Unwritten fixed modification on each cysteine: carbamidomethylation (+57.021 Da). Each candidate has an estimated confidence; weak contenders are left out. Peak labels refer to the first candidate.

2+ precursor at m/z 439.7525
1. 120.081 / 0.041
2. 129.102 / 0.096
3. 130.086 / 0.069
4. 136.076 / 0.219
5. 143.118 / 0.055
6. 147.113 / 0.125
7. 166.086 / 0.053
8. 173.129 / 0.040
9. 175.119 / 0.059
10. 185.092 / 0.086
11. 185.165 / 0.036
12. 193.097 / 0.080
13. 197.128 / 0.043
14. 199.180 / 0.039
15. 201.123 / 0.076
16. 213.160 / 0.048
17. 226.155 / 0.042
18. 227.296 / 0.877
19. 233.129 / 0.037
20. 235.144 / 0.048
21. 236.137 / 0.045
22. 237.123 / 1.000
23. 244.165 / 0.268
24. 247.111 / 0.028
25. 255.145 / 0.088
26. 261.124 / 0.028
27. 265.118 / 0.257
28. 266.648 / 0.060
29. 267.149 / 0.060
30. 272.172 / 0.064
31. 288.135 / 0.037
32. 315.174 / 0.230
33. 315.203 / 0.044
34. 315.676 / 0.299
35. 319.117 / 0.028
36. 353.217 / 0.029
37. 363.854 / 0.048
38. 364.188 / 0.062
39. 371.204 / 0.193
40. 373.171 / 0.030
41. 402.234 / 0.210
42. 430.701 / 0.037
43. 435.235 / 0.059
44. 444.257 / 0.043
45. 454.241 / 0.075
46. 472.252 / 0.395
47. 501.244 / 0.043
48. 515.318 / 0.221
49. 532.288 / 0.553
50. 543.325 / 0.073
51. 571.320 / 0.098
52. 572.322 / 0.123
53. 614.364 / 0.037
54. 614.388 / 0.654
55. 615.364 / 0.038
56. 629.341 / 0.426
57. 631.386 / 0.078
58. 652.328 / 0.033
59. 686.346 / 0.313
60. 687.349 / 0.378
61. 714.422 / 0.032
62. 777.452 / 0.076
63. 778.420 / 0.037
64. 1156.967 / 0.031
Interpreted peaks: 147.113 = y1; 244.165 = y2; 315.203 = y3; 402.234 = y4; 515.318 = y5; 614.388 = y6; 777.452 = y7; 265.118 = b2; 364.188 = b3; 129.102 = y1-H2O; 130.086 = y1-NH3; 226.155 = y2-H2O; 247.111 = b2-H2O; 237.123 = a2; 136.076 = imm. Y
First choice: TYVISAPK
Confidence: 99%
Formula: C41H67N9O12
Precursor mass error: -0.5 ppm
Backbone bonds with an ion: 7 of 7
Taxon: Homo sapiens
Peptide ends: one end was not made by the enzyme

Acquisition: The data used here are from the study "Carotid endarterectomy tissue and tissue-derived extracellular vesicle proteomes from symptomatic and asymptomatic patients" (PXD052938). In terms of species, the sample is from Homo sapiens. Protein cleavage by trypsin. Fragmentation: HCD; instrument: Orbitrap Exploris 480.